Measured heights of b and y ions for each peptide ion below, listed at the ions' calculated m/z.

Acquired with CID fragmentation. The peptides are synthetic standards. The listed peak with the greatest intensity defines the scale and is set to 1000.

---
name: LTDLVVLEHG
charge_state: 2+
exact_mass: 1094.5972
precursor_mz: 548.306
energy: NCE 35
peaks:
  - [213.098, 130, "y2"]
  - [215.139, 210, "b2"]
  - [330.166, 300, "b3"]
  - [342.141, 240, "y3"]
  - [383.727, 20, "y7++"]
  - [441.240, 70, "y8++"]
  - [443.250, 390, "b4"]
  - [455.225, 650, "y4"]
  - [491.764, 210, "y9++"]
  - [510.790, 480, "b9++"]
  - [554.293, 1000, "y5"]
  - [641.387, 380, "b6"]
  - [653.362, 790, "y6"]
  - [754.471, 180, "b7"]
  - [766.446, 180, "y7"]
  - [881.473, 770, "y8"]
  - [883.513, 70, "b8"]
  - [982.520, 80, "y9"]

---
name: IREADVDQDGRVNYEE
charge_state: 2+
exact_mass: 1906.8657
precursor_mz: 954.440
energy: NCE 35
peaks:
  - [399.235, 20, "b3"]
  - [470.272, 20, "b4"]
  - [554.209, 10, "y4"]
  - [585.299, 510, "b5"]
  - [628.305, 30, "b11++"]
  - [677.839, 10, "b12++"]
  - [684.367, 60, "b6"]
  - [719.808, 40, "y12++"]
  - [734.861, 60, "b13++"]
  - [799.394, 1000, "b7"]
  - [809.379, 20, "y6"]
  - [816.392, 60, "b14++"]
  - [866.400, 780, "y7"]
  - [880.914, 210, "b15++"]
  - [897.898, 10, "y15++"]
  - [927.453, 70, "b8"]
  - [981.427, 40, "y8"]
  - [1042.480, 610, "b9"]
  - [1099.501, 20, "b10"]
  - [1109.486, 610, "y9"]
  - [1224.513, 110, "y10"]
  - [1323.581, 380, "y11"]
  - [1438.608, 20, "y12"]
  - [1509.645, 10, "y13"]
  - [1638.688, 20, "y14"]

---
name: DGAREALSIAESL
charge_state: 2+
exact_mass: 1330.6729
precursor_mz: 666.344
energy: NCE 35
peaks:
  - [219.134, 180, "y2"]
  - [348.177, 90, "y3"]
  - [400.194, 10, "b4"]
  - [419.214, 260, "y4"]
  - [457.241, 40, "b9++"]
  - [492.759, 180, "b10++"]
  - [529.237, 30, "b5"]
  - [532.298, 130, "y5"]
  - [544.801, 30, "y10++"]
  - [557.280, 490, "b11++"]
  - [580.320, 30, "y11++"]
  - [600.274, 750, "b6"]
  - [608.830, 90, "y12++"]
  - [619.330, 370, "y6"]
  - [713.358, 540, "b7"]
  - [732.414, 80, "y7"]
  - [800.390, 200, "b8"]
  - [913.474, 1000, "b9"]
  - [932.494, 10, "y9"]
  - [984.511, 390, "b10"]
  - [1088.595, 20, "y10"]
  - [1113.553, 510, "b11"]
  - [1200.585, 10, "b12"]

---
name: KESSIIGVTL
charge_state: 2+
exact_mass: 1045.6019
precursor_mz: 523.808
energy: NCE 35
peaks:
  - [233.150, 650, "y2"]
  - [258.145, 50, "b2"]
  - [332.218, 10, "y3"]
  - [345.177, 10, "b3"]
  - [358.203, 30, "b7++"]
  - [389.239, 180, "y4"]
  - [407.737, 100, "b8++"]
  - [432.209, 40, "b4"]
  - [458.261, 280, "b9++"]
  - [502.324, 190, "y5"]
  - [545.293, 150, "b5"]
  - [658.377, 460, "b6"]
  - [702.440, 80, "y7"]
  - [715.398, 50, "b7"]
  - [789.472, 30, "y8"]
  - [814.467, 1000, "b8"]
  - [915.515, 150, "b9"]